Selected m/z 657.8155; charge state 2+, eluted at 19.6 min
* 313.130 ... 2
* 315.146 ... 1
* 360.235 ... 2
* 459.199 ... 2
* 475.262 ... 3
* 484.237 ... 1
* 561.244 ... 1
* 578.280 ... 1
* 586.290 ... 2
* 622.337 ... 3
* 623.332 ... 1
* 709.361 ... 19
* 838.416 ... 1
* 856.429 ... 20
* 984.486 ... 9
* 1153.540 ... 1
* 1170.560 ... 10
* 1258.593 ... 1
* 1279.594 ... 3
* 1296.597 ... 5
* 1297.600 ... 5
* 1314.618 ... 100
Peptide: GSWQFSFDGRK - very strong
Formula: C60H83N17O17
Calculated mass: 1313.6153 Da
Precursor mass error: +0.9 ppm
Share of listed intensity explained: 87%
Bond coverage: 6 of 10
Precursor neutral mass: 1313.616 Da
Annotated peaks: [(313.130, "b3-H2O"), (360.235, "y3"), (459.199, "b4"), (475.262, "y4"), (484.237, "y8-NH3²⁺"), (709.361, "y6"), (838.416, "y7-H2O"), (856.429, "y7"), (984.486, "y8"), (1153.540, "y9-NH3"), (1170.560, "y9"), (1314.618, "prec")]

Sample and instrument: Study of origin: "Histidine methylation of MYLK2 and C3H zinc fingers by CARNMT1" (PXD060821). Species listed for the study: Caenorhabditis elegans and Homo sapiens. Sample details: strain: Flp-In T-REx 293 (HEK293-derived). The peptides result from digestion with trypsin. Note that the instrument was timsTOF Pro.